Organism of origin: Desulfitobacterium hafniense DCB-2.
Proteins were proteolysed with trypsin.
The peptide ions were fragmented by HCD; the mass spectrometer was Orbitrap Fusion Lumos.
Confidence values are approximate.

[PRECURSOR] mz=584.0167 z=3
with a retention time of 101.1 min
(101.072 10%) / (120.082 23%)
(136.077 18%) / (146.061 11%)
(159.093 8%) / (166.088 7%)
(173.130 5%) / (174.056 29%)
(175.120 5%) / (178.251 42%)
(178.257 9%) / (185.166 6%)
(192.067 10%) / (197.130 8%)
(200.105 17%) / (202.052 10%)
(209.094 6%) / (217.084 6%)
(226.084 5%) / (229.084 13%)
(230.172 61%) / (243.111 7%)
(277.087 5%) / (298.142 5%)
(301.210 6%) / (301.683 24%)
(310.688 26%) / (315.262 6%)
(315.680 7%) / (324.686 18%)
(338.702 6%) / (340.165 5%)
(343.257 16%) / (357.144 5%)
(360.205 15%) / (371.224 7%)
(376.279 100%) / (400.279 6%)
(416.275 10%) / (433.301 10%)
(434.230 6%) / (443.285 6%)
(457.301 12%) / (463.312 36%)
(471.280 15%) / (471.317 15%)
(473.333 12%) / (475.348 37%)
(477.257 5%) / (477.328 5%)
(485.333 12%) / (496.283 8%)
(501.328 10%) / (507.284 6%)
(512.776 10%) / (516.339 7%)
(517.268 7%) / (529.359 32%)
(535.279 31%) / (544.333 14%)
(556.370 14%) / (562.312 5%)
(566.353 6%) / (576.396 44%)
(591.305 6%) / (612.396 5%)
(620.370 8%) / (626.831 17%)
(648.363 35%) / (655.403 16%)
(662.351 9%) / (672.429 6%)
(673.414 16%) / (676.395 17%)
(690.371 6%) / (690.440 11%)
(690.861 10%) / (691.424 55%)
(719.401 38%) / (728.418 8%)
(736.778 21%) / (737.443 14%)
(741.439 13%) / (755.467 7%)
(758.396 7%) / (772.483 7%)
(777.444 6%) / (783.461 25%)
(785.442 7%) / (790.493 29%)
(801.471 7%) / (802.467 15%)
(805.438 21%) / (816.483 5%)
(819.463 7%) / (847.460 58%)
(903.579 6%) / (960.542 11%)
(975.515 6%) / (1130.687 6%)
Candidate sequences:
- (tmt)-GM(ox)TIAQLVDTVK(tmt) (99%)
Modifications: a TMT 6/10/11-plex tag on the N-terminus, oxidation on M2 and a TMT 6/10/11-plex tag on K12 | Elemental formula: C71[13C]8H138N16[15N]2O23S | Precursor mass error: +9.7 ppm | Share of listed intensity explained: 43% | Species: Desulfitobacterium hafniense | Precursor neutral mass: 1749.028 Da | Stretches of unproven order: G1-M2
Peak annotations: 101.07 -> imm(Q), 230.17 -> tag ion, 376.28 -> y1, 434.23 -> b2, 443.29 -> y6-H2O++, 471.28 -> b3-CH4SO, 475.35 -> y2, 507.28 -> a3, 517.27 -> b3-H2O, 535.28 -> b3, 576.40 -> y3, 620.37 -> a4, 648.36 -> b4, 655.40 -> b5-CH4SO, 673.41 -> y4-H2O, 691.42 -> y4, 719.40 -> b5, 772.48 -> y5-H2O, 783.46 -> b6-CH4SO, 790.49 -> y5, 819.46 -> a6, 847.46 -> b6, 903.58 -> y6, 960.54 -> b7